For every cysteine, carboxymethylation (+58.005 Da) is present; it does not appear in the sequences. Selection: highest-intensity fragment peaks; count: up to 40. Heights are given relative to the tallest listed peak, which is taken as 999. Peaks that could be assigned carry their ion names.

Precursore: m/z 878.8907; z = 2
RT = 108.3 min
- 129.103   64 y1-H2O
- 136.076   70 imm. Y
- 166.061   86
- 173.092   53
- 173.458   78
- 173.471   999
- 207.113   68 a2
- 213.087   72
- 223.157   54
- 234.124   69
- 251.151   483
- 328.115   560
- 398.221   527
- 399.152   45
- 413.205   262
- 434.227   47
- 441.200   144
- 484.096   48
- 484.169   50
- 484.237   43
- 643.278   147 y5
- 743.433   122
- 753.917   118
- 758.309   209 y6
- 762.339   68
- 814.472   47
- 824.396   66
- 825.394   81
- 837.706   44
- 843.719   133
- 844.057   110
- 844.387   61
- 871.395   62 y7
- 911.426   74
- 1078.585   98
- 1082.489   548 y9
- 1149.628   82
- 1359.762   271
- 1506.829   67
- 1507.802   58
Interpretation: YAPDDIPNIN(+0.98)STCFK - highly likely
Mods: deamidation on N10 | Elemental formula: C77H113N17O28S | Share of listed intensity explained: 19% | Cleavages seen: 4 of 14 | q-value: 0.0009 | Protein's organism: Homo sapiens | Neutral mass: 1755.767 Da

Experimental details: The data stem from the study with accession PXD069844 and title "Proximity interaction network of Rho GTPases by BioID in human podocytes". The sample was sourced from Homo sapiens. Sample conditions: material: immortalized podocytes, streptavidin pulldown; treatment: BioID bait Rac1; genotype: nucleotide-free mutant. The sample was digested using trypsin. MS/MS acquired on Orbitrap Fusion.